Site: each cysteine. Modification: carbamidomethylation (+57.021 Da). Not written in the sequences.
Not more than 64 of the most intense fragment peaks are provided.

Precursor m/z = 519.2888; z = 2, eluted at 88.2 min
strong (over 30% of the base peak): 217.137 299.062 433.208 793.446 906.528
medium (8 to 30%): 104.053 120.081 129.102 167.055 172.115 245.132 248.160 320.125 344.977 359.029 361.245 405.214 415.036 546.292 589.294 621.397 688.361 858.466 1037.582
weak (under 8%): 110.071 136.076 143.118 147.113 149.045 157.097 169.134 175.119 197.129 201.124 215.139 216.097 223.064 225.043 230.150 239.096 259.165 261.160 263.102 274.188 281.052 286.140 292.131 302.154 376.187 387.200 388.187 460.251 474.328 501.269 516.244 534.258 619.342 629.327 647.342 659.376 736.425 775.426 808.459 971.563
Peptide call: MLGDFLITK, favoured; alternatively MIGDFLITK, outside chance
Precursor neutral mass: 1036.563 Da
Peak identities, taking the likeliest candidate: [(104.053, "imm(M)"), (120.081, "imm(F)"), (129.102, "y1-H2O"), (147.113, "y1"), (197.129, "IT-H2O internal"), (215.139, "IT internal"), (217.137, "a2"), (230.150, "y2-H2O"), (245.132, "b2"), (248.160, "y2"), (261.160, "FL internal"), (263.102, "DF internal"), (286.140, "LGD internal"), (302.154, "b3"), (320.125, "GDF internal"), (361.245, "y3"), (376.187, "DFL internal"), (433.208, "LGDF internal"), (474.328, "y4"), (621.397, "y5"), (736.425, "y6"), (793.446, "y7"), (906.528, "y8")]

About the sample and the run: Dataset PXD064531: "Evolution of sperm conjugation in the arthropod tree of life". Sample conditions: organism: Cuerna striata; material: spermatostyles (pooled from several males); extract: SDS-PAGE gel slice, in-gel tryptic digest; fraction: gel slice 4. Proteins were subjected to digestion with trypsin. Acquired on Orbitrap Fusion Lumos.